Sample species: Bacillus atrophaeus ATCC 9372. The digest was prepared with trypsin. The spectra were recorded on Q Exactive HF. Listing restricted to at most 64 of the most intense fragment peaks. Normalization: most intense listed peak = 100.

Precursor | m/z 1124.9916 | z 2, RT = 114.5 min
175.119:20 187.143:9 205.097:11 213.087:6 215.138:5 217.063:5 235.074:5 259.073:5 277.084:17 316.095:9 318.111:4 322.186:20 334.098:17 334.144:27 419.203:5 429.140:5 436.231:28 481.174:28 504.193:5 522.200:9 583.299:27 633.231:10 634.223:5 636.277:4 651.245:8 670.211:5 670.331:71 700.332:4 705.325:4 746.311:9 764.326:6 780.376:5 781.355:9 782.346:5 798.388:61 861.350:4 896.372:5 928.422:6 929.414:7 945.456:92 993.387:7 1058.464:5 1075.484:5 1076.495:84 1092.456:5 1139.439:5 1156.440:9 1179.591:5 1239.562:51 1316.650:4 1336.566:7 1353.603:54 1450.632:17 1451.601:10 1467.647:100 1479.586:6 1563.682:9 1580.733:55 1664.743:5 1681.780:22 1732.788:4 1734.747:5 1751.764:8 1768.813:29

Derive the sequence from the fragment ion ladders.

The neutral mass of the precursor (m/z 1124.9916, 2+) is 2247.969 Da.

From the C-terminus, the y series, with water plus one proton (19.018) as its origin:
y1 175.119: +156.101 = R
y2 322.186: +147.067 = F
y3 436.231: +114.045 = N
y4 583.299: +147.068 = F
y5 670.331: +87.032 = S
y6 798.388: +128.057 = Q
y7 945.456: +147.068 = F
y8 1076.495: +131.039 = M
y9 1239.562: +163.067 = Y
y10 1353.603: +114.041 = N
y11 1467.647: +114.044 = N
y12 1580.733: +113.086 = L/I
y13 1681.780: +101.047 = T
y14 1768.813: +87.033 = S
What is left from the last y ion to MH+: 480.16 = a gap (residues unknown)

We read the b series from the N-terminus, starting from a proton (1.007):
b2 205.097: +204.090 = a gap that may be F + G (this step gives no order)
b3 334.144: +129.047 = E
b4 481.174: +147.030 = M(+15.99)
b? 782.346: +301.172 = a gap (residues unknown)
b? 896.372: +114.026 = N
b? 1451.601: +555.229 = a gap (residues unknown)

These singly charged ions give only part of the sequence: [204.090]EM(ox)STLNNYMFQSFNFR. I and L are not distinguished.

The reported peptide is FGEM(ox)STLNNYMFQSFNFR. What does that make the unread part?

204.090: FG, 204.090 by calculation
Total: 2247.972 Da calculated, 2247.969 Da from the precursor.

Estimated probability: 99%
Peak annotations: y1+ at 175.119 | int TL-CO at 187.143 | b2+ at 205.097 | int TL at 215.138 | int M(ox)S-H2O at 217.063 | int M(ox)S at 235.074 | int EM(ox)-H2O at 259.073 | int EM(ox) at 277.084 | y2+ at 322.186 | b3+ at 334.144 | y3-NH3+ at 419.203 | y3+ at 436.231 | b4+ at 481.174 | y4+ at 583.299 | b6-H2O+ at 651.245 | y5+ at 670.331 | b7-H2O+ at 764.326 | y6-H2O+ at 780.376 | y6-NH3+ at 781.355 | b7+ at 782.346 | y6+ at 798.388 | b8+ at 896.372 | y7-NH3+ at 928.422 | y7+ at 945.456 | b9-NH3+ at 993.387 | y8+ at 1076.495 | y9+ at 1239.562 | y10-NH3+ at 1336.566 | y10+ at 1353.603 | y11-NH3+ at 1450.632 | b12+ at 1451.601 | y11+ at 1467.647 | y12+ at 1580.733 | y13-NH3+ at 1664.743 | y13+ at 1681.780 | y14+ at 1768.813